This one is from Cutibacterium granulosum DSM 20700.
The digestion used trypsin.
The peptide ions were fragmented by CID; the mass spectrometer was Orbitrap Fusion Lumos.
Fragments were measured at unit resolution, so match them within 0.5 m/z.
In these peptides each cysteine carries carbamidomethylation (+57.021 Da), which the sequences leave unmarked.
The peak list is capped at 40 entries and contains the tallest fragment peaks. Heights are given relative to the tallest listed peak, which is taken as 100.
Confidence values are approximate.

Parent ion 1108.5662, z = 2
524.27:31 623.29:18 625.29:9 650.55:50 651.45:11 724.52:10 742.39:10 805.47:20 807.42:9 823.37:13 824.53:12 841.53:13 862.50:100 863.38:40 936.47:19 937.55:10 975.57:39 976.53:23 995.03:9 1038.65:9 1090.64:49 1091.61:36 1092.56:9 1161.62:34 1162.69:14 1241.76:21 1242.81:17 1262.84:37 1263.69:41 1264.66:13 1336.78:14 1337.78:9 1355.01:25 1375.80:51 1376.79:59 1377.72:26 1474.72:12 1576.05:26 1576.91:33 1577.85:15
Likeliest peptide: EQGNLVTVLTADLPDPTGYGR
Confidence in the match: 90%
Formula: C96H154N26O34
Monoisotopic mass: 2215.1121 Da
Matched intensity: 65%
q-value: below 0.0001
Organism: Cutibacterium granulosum
Ion assignments: 650.55 -> y6, 862.50 -> y8, 975.57 -> y9, 1090.64 -> y10, 1161.62 -> y11, 1262.84 -> y12, 1375.80 -> y13, 1474.72 -> y14, 1576.05 -> y15, 742.39 -> b7, 841.53 -> b8, 1241.76 -> b12, 524.27 -> b5-H2O, 724.52 -> b7-H2O, 1038.65 -> b10-NH3, 1336.78 -> b13-H2O, 651.45 -> y6 isotope, 863.38 -> y8 isotope, 976.53 -> y9 isotope, 1091.61 -> y10 isotope, 1162.69 -> y11 isotope, 1242.81 -> b12 isotope